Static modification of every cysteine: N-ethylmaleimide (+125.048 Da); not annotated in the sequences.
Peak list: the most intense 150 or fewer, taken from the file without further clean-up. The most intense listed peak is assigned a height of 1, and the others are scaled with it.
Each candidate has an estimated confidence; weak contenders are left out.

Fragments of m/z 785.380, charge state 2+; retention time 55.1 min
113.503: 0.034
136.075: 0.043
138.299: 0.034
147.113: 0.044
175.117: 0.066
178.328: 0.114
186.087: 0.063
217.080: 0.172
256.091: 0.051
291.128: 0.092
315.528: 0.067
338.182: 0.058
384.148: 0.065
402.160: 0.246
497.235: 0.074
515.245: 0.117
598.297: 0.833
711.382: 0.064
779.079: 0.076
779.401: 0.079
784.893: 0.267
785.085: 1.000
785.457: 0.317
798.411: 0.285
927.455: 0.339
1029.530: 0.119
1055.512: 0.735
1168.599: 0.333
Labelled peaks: 175.117 y(1) +R; 338.182 y(2) +Y; 598.297 y(4) +PY; 711.382 y(5) +I; 798.411 y(6) +S; 927.455 y(7) +E; 1055.512 y(8) +Q; 1168.599 y(9) +I; 217.080 b(2) +DT; 402.160 b(4) +GQ; 515.245 b(5) +I; 256.091 b(3)-H2O; 384.148 b(4)-H2O; 497.235 b(5)-H2O; 186.087 internal GQ; 136.075 immonium Y
First choice: DTGQIQESIPYYR
Certainty: 99%
Competing matches: none
Modified residues: none; Share of listed intensity explained: 61%; Bond coverage: 9 of 12; Order not fixed by the main ion series: D1-T2, G3-Q4, P10-Y11

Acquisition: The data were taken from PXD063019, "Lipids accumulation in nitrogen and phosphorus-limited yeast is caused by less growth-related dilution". Species listed for the study: Yarrowia lipolytica and Rhodotorula toruloides. Experimental condition: strain: IFO0880; material: cells; method: label-free data-dependent acquisition, Orbitrap Fusion Lumos. Proteins were subjected to digestion with trypsin. Which fragmentation method? HCD.